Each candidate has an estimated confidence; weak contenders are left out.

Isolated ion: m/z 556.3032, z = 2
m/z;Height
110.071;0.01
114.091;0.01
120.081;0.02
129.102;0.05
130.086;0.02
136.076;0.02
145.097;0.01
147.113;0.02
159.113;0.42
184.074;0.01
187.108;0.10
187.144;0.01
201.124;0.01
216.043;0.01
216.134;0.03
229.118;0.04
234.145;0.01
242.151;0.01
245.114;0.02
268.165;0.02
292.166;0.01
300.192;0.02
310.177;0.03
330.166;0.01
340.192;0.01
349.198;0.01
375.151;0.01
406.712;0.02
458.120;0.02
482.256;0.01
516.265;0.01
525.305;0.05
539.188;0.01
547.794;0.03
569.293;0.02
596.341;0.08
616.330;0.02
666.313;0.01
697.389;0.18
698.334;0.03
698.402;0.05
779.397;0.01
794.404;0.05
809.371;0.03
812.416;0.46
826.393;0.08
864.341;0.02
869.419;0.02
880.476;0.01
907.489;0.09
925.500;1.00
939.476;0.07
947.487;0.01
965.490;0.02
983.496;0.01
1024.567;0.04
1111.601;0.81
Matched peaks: {"147.113": "y1", "310.177": "y2", "525.305": "y4", "596.341": "y5", "697.389": "y6", "349.198": "y6++", "812.416": "y7", "406.712": "y7++", "925.500": "y8", "1024.567": "y9", "187.108": "b2", "300.192": "b3", "516.265": "b5", "965.490": "b9", "129.102": "y1-H2O", "130.086": "y1-NH3", "292.166": "y2-H2O", "340.192": "y6-H2O++", "794.404": "y7-H2O", "907.489": "y8-H2O", "569.293": "b6-H2O", "947.487": "b9-H2O", "159.113": "a2", "547.794": "precursor-NH3++", "1111.601": "precursor", "201.124": "int. ID-CO", "216.134": "int. SK", "229.118": "int. ID", "330.166": "int. IDT", "375.151": "int. DTAS", "136.076": "imm Y"}
Putative peptide: SVIDTASKYK
ID confidence: secure
PTMs: none; Formula: C49H82N12O17; Precursor mass error: -0.2 ppm; Share of listed intensity explained: 87%; Backbone bonds with an ion: 8 of 9; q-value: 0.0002; Observed mass: 1110.592 Da; Stretches of unproven order: S7-K8

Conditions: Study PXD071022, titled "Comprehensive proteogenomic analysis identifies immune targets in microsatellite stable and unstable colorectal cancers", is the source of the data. The sample is from Homo sapiens. Protease digestion: not performed. Measured on Orbitrap Ascend.